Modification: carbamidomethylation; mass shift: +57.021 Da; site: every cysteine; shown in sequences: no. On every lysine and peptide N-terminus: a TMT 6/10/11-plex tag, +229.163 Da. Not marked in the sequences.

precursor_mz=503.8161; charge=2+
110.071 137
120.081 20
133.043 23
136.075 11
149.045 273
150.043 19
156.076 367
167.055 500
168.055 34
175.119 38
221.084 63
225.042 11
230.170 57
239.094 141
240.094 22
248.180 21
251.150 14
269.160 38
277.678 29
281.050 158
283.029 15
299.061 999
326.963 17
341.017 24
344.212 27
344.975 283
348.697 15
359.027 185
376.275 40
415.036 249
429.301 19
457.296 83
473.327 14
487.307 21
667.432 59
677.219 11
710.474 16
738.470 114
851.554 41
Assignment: NLPLALH
Assignment confidence: 98%
Chemical formula: C44[13C]4H80N11[15N]O11; Peptide ends: one end was not made by the enzyme
Fragment matches:
| m/z | ion |
|---|---|
| 156.076 | y1 |
| 110.071 | imm H |
| 738.470 | b5 |
| 457.296 | b2 |
| 667.432 | b4 |
| 230.170 | cleaved tag |
| 851.554 | b6 |
| 269.160 | y2 |
| 344.212 | b1 |
| 429.301 | a2 |
| 710.474 | a5 |
| 251.150 | y2-H2O |

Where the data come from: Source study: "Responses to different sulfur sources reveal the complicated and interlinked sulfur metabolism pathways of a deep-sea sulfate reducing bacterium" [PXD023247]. Sample origin: Oceanidesulfovibrio marinus. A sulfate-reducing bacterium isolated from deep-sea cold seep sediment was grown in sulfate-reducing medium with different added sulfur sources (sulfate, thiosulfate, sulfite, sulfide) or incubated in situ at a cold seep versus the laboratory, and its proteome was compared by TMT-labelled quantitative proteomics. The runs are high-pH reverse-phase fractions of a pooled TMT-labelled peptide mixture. Sample details: run type: fraction series; strain: CS1; material: cells. The digesting enzyme was trypsin. Precursors were fragmented using HCD; instrument: Q Exactive Plus.